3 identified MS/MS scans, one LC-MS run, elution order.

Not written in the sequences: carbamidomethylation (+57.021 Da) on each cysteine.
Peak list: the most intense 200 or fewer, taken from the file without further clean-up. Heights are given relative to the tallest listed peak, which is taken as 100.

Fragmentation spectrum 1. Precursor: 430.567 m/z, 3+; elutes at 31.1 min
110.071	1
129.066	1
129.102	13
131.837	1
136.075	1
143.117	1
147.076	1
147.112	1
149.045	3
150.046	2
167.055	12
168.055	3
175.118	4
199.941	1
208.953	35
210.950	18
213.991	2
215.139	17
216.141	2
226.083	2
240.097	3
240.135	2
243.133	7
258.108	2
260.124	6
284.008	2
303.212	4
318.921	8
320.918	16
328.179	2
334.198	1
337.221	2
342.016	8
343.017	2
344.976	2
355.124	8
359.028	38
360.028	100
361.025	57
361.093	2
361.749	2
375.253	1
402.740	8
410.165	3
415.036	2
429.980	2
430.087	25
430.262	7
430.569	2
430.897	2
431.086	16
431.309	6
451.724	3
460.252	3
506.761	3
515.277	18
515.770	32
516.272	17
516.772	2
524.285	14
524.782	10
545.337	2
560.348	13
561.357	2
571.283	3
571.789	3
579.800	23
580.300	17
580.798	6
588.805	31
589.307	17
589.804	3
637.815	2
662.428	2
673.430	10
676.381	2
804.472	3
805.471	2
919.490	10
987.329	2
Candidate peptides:
1) IEQDMLEKRK: almost certain, 99%
Theoretical neutral mass: 1288.6809 Da
Share of listed intensity explained: 40%
Backbone bonds with an ion: 8 of 9
Assignments: [(129.102, "y1-H2O"), (147.112, "y1"), (215.139, "a2"), (216.141, "a2 13C"), (243.133, "b2"), (303.212, "y2"), (337.221, "y5^2"), (402.740, "y6^2"), (430.569, "p^3"), (460.252, "y7^2"), (515.277, "y8-H2O^2"), (515.770, "y8-NH3^2"), (516.272, "y8-NH3^2 13C"), (516.772, "y8-NH3^2 13C2"), (524.285, "y8^2"), (524.782, "y8^2 13C"), (560.348, "y4"), (579.800, "y9-H2O^2"), (580.300, "y9-H2O^2 13C"), (580.798, "y9-H2O^2 13C2"), (588.805, "y9^2"), (589.307, "y9^2 13C"), (589.804, "y9^2 13C2"), (673.430, "y5"), (804.472, "y6"), (805.471, "y6 13C"), (919.490, "y7")]

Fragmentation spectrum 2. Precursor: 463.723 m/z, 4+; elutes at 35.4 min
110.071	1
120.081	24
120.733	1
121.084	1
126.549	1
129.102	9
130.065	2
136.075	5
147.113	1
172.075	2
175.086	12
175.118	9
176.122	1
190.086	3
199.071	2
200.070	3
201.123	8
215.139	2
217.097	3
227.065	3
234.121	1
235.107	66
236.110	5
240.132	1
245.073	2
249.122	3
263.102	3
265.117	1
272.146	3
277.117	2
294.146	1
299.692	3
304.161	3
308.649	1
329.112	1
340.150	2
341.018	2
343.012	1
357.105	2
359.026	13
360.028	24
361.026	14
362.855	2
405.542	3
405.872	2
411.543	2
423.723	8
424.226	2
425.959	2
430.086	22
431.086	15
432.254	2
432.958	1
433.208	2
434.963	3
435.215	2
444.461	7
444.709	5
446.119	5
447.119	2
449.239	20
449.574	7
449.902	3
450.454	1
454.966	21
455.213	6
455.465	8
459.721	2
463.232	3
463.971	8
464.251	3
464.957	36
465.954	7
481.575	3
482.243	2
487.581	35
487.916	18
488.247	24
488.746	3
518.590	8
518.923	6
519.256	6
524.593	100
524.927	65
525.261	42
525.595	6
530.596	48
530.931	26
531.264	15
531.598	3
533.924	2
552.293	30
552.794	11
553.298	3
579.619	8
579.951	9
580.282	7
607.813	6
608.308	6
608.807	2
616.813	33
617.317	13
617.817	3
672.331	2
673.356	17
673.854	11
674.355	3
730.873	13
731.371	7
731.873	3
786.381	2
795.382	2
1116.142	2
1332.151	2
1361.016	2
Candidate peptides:
1) N[+0.9840]FEDLEKEREEKER: almost certain, 99%
Theoretical neutral mass: 1850.8646 Da
Share of listed intensity explained: 49%
Backbone bonds with an ion: 11 of 13
Assignments: [(120.081, "imm F"), (121.084, "imm F 13C"), (175.118, "y1"), (176.122, "y1 13C"), (235.107, "a2"), (236.110, "a2 13C"), (249.122, "int FE-CO"), (263.102, "b2"), (272.146, "y4-H2O^2"), (277.117, "int FE"), (304.161, "y2"), (411.543, "y9^3"), (423.723, "y6^2"), (424.226, "y6^2 13C"), (432.254, "y3"), (434.963, "y13^4"), (435.215, "y13^4 13C"), (449.239, "y10^3"), (449.574, "y10^3 13C"), (487.581, "y11^3"), (487.916, "y11^3 13C"), (488.247, "y7^2"), (488.746, "y7^2 13C"), (530.596, "y12^3"), (530.931, "y12^3 13C"), (531.264, "y12^3 13C2"), (531.598, "y12^3 13C3"), (552.293, "y8^2"), (552.794, "y8^2 13C"), (553.298, "y8^2 13C2"), (579.619, "y13^3"), (579.951, "y13^3 13C"), (580.282, "y13^3 13C2"), (607.813, "y9-H2O^2"), (616.813, "y9^2"), (617.317, "y9^2 13C"), (617.817, "y9^2 13C2"), (672.331, "y5-H2O"), (673.356, "y10^2"), (673.854, "y10^2 13C"), (674.355, "y10^2 13C2"), (730.873, "y11^2"), (731.371, "y11^2 13C"), (731.873, "y11^2 13C2"), (786.381, "y12-H2O^2")]

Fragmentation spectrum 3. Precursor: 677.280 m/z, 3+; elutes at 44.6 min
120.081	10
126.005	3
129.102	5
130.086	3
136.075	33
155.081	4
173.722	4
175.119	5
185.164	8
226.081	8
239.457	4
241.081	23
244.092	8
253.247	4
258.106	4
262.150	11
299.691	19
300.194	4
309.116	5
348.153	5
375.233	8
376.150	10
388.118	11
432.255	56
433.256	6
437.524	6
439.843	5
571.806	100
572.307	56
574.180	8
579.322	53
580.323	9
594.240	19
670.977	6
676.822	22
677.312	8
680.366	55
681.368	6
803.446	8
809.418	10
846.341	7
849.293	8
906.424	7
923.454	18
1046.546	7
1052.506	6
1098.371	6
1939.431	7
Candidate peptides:
1) QEM[+15.9949]GEEEEENETFGLSR: almost certain, 99%
Theoretical neutral mass: 2028.8218 Da
Share of listed intensity explained: 47%
Backbone bonds with an ion: 11 of 16
Assignments: [(120.081, "imm F"), (175.119, "y1"), (226.081, "int EN-H2O"), (241.081, "b2-NH3"), (244.092, "int EN"), (258.106, "b2"), (262.150, "y2"), (375.233, "y3"), (388.118, "b3-NH3"), (432.255, "y4"), (433.256, "y4 13C"), (574.180, "b5-NH3"), (579.322, "y5"), (580.323, "y5 13C"), (680.366, "y6"), (681.368, "y6 13C"), (809.418, "y7"), (849.293, "b7"), (906.424, "y8-NH3"), (923.454, "y8"), (1052.506, "y9")]

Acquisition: The sample was prepared from Homo sapiens. Digestion enzyme: trypsin. The method of fragmentation was HCD.